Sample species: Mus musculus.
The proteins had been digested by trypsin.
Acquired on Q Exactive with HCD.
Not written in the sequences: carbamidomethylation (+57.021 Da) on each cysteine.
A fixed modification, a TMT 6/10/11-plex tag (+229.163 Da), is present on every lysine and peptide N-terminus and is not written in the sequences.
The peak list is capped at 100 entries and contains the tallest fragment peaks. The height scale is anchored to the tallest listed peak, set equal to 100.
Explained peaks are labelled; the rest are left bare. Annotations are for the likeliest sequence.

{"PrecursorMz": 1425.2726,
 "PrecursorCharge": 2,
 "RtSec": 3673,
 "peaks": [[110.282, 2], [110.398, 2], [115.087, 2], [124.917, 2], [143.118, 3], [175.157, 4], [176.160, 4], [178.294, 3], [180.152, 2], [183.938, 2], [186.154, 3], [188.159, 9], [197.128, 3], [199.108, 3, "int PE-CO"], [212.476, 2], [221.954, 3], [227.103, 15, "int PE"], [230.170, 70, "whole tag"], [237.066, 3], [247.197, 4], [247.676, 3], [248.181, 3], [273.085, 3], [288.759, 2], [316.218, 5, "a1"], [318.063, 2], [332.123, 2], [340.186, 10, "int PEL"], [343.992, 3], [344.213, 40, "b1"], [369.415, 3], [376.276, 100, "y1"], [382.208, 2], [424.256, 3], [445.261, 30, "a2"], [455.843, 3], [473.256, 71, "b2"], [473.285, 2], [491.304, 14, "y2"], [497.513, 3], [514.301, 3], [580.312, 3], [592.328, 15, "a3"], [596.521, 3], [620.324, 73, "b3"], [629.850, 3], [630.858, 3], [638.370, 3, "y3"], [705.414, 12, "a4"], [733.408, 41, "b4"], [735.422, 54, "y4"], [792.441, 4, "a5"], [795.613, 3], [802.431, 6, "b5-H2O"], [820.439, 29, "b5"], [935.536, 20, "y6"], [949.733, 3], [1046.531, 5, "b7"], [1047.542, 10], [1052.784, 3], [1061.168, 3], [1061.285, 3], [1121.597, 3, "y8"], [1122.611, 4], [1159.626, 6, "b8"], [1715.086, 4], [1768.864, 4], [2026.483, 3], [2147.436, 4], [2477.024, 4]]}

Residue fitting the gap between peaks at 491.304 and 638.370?
A gap of 147.066 fits phenylalanine (F), residue mass 147.068.

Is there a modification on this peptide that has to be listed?
No modifications to list.

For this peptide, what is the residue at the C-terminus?
The residue is lysine (K).

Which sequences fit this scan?
NEFLSPELVAAASAVADSLPFDK
Conf.: 99%

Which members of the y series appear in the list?
y1, y2, y3, y4, y6 and y8.

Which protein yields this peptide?
Small ribosomal subunit protein mS31 (Mrps31, Q61733), residues 137 to 159.

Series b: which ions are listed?
b1, b2, b3, b4, b5, b7 and b8.

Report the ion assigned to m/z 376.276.
m/z 376.276: y1, the last residue (K), charge 1+.